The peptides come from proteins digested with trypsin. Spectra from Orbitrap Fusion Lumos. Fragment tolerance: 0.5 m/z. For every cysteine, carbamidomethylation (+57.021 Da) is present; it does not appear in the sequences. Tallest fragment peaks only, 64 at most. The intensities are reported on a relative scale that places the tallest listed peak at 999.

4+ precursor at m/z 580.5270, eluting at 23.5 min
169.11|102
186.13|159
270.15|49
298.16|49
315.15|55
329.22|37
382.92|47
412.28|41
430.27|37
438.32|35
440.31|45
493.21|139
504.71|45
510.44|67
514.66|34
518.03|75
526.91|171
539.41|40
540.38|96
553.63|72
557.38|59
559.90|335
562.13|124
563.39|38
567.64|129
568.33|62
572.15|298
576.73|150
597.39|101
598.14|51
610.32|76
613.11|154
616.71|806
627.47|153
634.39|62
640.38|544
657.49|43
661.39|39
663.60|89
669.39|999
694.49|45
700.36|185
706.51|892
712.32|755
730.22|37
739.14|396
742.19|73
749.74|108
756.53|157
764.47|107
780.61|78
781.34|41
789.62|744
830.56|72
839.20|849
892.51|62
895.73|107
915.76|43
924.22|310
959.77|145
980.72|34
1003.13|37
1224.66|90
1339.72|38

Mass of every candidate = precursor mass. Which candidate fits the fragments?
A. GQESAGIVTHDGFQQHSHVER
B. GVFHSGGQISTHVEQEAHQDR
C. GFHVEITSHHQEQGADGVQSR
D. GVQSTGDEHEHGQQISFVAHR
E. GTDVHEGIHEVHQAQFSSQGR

GQESAGIVTHDGFQQHSHVER, choice A.

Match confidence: 99%
Peaks accounted for: 169.11 [b2-NH3], 186.13 [b2], 298.16 [b3-NH3], 315.15 [b3], 382.92 [y6++], 493.21 [y12+++], 526.91 [y13+++], 539.41 [b11-H2O++], 540.38 [y4], 559.90 [y14+++], 597.39 [y15+++], 613.11 [y10++], 616.71 [y16+++], 627.47 [y5], 640.38 [y17+++], 661.39 [y11-H2O++], 669.39 [y18+++], 712.32 [y19+++], 739.14 [y12++], 764.47 [y6], 780.61 [y13-H2O++], 789.62 [y13++], 839.20 [y14++], 892.51 [y7], 895.73 [y15++], 924.22 [y16++], 959.77 [y17++], 980.72 [b10], 1003.13 [y18++], 1224.66 [y10], 1339.72 [y11]